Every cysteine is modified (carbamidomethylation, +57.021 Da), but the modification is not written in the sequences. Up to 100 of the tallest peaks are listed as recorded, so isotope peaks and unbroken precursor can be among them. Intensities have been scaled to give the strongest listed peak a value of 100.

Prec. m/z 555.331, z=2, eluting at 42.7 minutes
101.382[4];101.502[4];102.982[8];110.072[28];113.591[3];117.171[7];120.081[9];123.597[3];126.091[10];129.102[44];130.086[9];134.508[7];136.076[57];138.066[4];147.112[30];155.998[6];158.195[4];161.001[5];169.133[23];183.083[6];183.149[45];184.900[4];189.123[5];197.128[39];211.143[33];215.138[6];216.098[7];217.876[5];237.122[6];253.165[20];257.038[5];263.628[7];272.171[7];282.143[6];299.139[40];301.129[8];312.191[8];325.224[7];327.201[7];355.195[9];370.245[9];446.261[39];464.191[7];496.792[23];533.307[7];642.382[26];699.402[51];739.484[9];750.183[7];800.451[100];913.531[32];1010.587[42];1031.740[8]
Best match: VPLTGPVK[Acetyl]EK - 98%
Matched intensity: 63%
Cleavages seen: 7 of 9
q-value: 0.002
Source protein: Sarcoplasmic/endoplasmic reticulum calcium ATPase 1 (Atp2a1, Q8R429)
Residues: 535-544
Assigned peaks: y1 147.11, y3 446.26, y5 642.38, y6 699.40, y7 800.45, y8 913.53, y9 1010.59, b2 197.13, y1-H2O 129.10, y1-NH3 130.09, y9-H2O^2+ 496.79, a2 169.13, internal PL-CO 183.15, internal PL 211.14, internal LT 215.14, internal PLT 312.19, internal TGPV 355.20, Imm-K(ac)-NH3 126.09

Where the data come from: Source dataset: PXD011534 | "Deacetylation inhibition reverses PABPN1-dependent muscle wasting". Source organism: Mus musculus. Conditions of this sample: genotype: PABPN1 knockdown (shRNA); extract: acetyl-lysine peptide enrichment. Enzyme used for proteolysis: trypsin. The instrument used was Q Exactive.